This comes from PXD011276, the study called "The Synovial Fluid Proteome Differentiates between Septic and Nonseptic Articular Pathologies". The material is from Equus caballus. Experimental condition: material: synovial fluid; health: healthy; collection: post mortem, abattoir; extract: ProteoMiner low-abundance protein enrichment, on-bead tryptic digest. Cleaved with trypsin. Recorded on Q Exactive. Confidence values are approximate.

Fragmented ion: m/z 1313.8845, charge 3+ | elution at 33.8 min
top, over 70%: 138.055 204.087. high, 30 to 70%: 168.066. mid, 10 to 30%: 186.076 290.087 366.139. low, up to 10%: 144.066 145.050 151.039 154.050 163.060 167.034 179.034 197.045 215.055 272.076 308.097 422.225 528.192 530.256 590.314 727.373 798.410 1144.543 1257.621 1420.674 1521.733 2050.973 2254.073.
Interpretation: SSLN[Glycan:HexNAc3Hex6NeuGc1]QTYIC[Carbamidomethyl]SVAHPASSTK, probability 0.90
Mods: an N-glycan of composition HexNAc3Hex6NeuGc1 on N4 and carbamidomethylation on C9 | Elemental formula: C157H255N29O85S | Calculated monoisotopic mass: 3938.6243 Da | Precursor mass error: +1.9 ppm | Source protein: Immunoglobulin heavy constant mu (IGHM, H9GZQ9) | Species: Equus caballus | Neutral mass: 3938.632 Da
Ion assignments:
138.055 → HexNAc fragment
204.087 → HexNAc
168.066 → HexNAc-2H2O
366.139 → HexHexNAc
186.076 → HexNAc-H2O
290.087 → NeuGc-H2O
590.314 → y6
144.066 → HexNAc fragment
2254.073 → Y1
308.097 → NeuGc
1144.543 → y11
727.373 → y7
798.410 → y8
530.256 → b5
2050.973 → Y0
1257.621 → y12
528.192 → Hex2HexNAc
422.225 → y4
1521.733 → y14